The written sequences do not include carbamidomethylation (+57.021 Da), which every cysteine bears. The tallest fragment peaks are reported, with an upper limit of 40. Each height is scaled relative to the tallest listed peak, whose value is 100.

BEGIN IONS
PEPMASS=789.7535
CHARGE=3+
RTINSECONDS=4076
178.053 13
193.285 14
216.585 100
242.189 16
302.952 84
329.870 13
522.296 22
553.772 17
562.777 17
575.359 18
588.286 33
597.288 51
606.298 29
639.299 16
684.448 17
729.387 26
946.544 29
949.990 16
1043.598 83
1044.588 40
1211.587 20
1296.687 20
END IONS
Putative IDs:
1. [+42.0106]-SEPHRVQFTSLPGSLNPAFLK: strong
Elemental formula: C108H167N29O31
Calculated mass: 2366.2383 Da
Matched intensity: 44%
Bond coverage: 5 of 20
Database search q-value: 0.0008
Organism: Homo sapiens
Fragment matches:
  242.189 y2-H2O
  522.296 y10^2
  553.772 b9-H2O^2
  562.777 b9^2
  575.359 y5
  597.288 b10-H2O^2
  606.298 b10^2
  946.544 y9
  1043.598 y10
  1211.587 b10

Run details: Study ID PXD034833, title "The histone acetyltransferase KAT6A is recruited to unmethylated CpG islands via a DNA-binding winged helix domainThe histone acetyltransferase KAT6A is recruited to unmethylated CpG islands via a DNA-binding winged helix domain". Sample organism: Homo sapiens. Conditions of this sample: strain: HEK293; material: cells; extract: FLAG immunoprecipitation. The enzyme used for digestion was trypsin. Peptides were fragmented with HCD and the spectra were recorded on Q Exactive HF.